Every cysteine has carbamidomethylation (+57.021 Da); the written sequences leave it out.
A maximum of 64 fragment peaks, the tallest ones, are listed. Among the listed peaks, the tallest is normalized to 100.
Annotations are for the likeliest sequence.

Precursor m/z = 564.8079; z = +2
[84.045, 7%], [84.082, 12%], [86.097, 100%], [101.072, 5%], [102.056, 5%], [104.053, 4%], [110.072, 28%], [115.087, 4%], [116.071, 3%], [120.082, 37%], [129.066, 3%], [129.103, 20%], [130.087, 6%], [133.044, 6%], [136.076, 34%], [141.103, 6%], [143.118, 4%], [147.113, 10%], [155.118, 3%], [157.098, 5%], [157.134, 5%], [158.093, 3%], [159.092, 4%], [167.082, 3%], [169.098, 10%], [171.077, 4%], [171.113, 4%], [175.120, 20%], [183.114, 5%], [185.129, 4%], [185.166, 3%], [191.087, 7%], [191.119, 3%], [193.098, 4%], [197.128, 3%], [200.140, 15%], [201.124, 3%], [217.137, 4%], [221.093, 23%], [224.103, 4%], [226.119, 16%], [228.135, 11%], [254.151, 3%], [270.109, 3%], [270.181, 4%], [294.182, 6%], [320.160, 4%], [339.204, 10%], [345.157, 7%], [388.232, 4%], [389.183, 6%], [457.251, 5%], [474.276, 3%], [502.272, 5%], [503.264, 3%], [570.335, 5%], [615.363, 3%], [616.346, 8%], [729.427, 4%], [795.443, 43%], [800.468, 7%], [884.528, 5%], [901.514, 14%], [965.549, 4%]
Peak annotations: 147.11 = y1, 294.18 = y2, 457.25 = y3, 570.34 = y4, 795.44 = y6, 965.55 = y8, 221.09 = b2, 129.10 = y1-H2O, 130.09 = y1-NH3, 193.10 = a2, 143.12 = GL-CO internal, 171.11 = GL internal, 226.12 = PQ internal, 339.20 = LPQ internal, 84.05 = imm Q-NH3, 84.08 = imm K-NH3, 86.10 = imm L/I, 101.07 = imm Q, 120.08 = imm F, 136.08 = imm Y
Candidate peptides:
1) YGLPQLYFK [99%]
PTMs: none
Formula: C57H81N11O13
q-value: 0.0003
Observed mass: 1127.601 Da
Order not shown by the fragments: P4-Q5

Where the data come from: Sampled organism(s): Streptomyces rimosus subsp. rimosus. Glass-bead lysis in ammonium bicarbonate, trifluoroethanol, DTT/iodoacetamide, trypsin digestion, SepPak cleanup; nanoLC C18 67 min gradient on Q Exactive Plus, data-dependent top 10 HCD; MaxQuant label-free quantification. Sample conditions: material: cells. Proteins were digested with trypsin. The peak lists were processed by MaxQuant, which moves fragments of known charge to their 1+ m/z.